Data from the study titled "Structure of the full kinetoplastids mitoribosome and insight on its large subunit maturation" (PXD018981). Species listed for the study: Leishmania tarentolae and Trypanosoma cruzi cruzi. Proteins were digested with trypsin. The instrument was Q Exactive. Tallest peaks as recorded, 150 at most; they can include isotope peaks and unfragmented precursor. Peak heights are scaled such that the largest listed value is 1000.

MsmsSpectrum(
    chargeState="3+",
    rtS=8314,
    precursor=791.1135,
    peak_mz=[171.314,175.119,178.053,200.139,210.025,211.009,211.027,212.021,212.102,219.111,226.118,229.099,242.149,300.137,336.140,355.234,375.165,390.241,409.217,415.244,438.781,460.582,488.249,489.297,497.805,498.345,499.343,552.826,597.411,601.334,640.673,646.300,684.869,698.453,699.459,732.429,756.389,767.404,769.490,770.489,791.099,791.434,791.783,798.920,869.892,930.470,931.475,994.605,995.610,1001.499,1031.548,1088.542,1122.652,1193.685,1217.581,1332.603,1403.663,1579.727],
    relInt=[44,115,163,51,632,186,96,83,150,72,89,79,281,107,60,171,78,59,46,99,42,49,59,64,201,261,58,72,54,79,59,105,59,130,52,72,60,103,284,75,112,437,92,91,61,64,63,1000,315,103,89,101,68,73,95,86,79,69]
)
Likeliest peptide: IQLLTYPMAFAQPQATVPLLR (prob. 99%)
Mass error: +2.2 ppm; Explained intensity: 51%; Bonds covered: 12 of 20; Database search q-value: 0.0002; Residues the ladder does not order: I1-Q2, L4-Y6, P7-A9, P13-Q14, P18-L20
Assigned peaks:
y9 994.605
y9 13C 995.610
y7 769.490
b2 242.149
y4 498.345
y9²⁺ 497.805
b3 355.234
y6 698.453
y1 175.119
internal PMA 300.137
internal PMAFAQ 646.300
b9 1031.548
internal QP 226.118
internal PM 229.099
y7 13C 770.489
y11 1193.685
b6 732.429
internal AF 219.111
y10-H2O²⁺ 552.826
y10 1122.652
y9-NH3²⁺ 489.297
y4 13C 499.343
y5 597.411
y6 13C 699.459